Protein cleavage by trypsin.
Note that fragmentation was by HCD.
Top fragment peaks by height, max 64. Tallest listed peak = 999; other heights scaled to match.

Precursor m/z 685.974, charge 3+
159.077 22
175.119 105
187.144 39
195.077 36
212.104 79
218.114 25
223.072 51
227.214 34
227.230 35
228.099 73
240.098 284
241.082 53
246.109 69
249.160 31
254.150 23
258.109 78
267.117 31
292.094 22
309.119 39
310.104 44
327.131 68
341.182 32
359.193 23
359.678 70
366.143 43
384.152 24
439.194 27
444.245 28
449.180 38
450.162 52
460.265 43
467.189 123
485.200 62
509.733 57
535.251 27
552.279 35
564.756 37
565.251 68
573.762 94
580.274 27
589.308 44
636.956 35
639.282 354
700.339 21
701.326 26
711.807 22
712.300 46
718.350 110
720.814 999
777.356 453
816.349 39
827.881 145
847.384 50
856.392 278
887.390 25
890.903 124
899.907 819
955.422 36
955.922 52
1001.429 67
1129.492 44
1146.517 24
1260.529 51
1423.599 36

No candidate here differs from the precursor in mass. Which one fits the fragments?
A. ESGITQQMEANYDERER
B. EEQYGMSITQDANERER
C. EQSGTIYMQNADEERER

Answer C: EQSGTIYMQNADEERER.

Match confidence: confident, 99%
Matched peaks: 159.077 = int(GT), 175.119 = y1, 228.099 = int(SGT-H2O), 240.098 = b2-H2O, 241.082 = b2-NH3, 246.109 = int(SGT), 258.109 = b2, 327.131 = b3-H2O, 359.193 = int(SGTI), 359.678 = y5++, 384.152 = b4-H2O, 460.265 = y3, 485.200 = b5-H2O, 509.733 = y8++, 564.756 = y9-H2O++, 565.251 = y9-NH3++, 573.762 = y9++, 589.308 = y4, 639.282 = y10++, 700.339 = y5-H2O, 701.326 = y5-NH3, 711.807 = y11-H2O++, 712.300 = y11-NH3++, 718.350 = y5, 720.814 = y11++, 777.356 = y12++, 816.349 = y6-NH3, 827.881 = y13++, 847.384 = y14-H2O++, 856.392 = y14++, 887.390 = y7-NH3, 890.903 = y15-H2O++, 899.907 = y15++, 955.422 = y16-NH3++, 955.922 = y16-NH3++ isotope, 1001.429 = y8-NH3, 1129.492 = y9-NH3, 1146.517 = y9, 1260.529 = y10-NH3, 1423.599 = y11-NH3